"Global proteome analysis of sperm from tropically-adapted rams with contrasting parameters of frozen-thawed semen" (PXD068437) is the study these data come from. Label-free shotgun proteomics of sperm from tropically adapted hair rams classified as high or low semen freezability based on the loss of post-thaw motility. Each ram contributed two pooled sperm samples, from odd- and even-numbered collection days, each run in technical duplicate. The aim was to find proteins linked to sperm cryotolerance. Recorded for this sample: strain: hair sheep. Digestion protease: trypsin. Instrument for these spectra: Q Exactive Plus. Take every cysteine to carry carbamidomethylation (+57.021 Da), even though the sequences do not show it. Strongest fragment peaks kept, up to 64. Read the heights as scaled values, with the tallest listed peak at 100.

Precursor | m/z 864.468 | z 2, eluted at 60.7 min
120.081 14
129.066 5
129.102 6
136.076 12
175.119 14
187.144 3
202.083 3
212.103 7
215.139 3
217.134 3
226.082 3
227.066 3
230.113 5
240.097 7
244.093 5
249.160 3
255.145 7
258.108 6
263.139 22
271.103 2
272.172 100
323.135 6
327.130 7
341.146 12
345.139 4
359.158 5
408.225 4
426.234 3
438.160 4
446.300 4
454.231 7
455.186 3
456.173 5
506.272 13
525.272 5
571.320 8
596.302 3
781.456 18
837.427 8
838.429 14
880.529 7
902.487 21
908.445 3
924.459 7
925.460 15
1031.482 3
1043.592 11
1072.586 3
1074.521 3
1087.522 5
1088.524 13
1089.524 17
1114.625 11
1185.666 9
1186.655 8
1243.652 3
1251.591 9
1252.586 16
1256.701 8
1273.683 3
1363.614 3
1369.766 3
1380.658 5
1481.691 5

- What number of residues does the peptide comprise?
  16 residues.

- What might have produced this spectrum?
  EQTLAAAYVPVVVDPR
Assignment confidence: confident, 99%

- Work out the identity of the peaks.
  175.12 → y1+
272.17 → y2+
781.46 → y7+
880.53 → y8+
1043.59 → y9+
1114.63 → y10+
1185.67 → y11+
1256.70 → y12+
258.11 → b2+
359.16 → b3+
255.15 → y2-NH3+
240.10 → b2-H2O+
341.15 → b3-H2O+
454.23 → b4-H2O+
525.27 → b5-H2O+
596.30 → b6-H2O+
230.11 → a2+
187.14 → int TL-CO
215.14 → int TL
263.14 → int YV
136.08 → Y immonium

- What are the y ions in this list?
  y1, y2, y7, y8, y9, y10, y11 and y12.

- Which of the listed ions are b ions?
  b2 and b3.

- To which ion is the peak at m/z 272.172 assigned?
  Identity of m/z 272.172: y2+ - the last 2 residues (PR), charge 1+.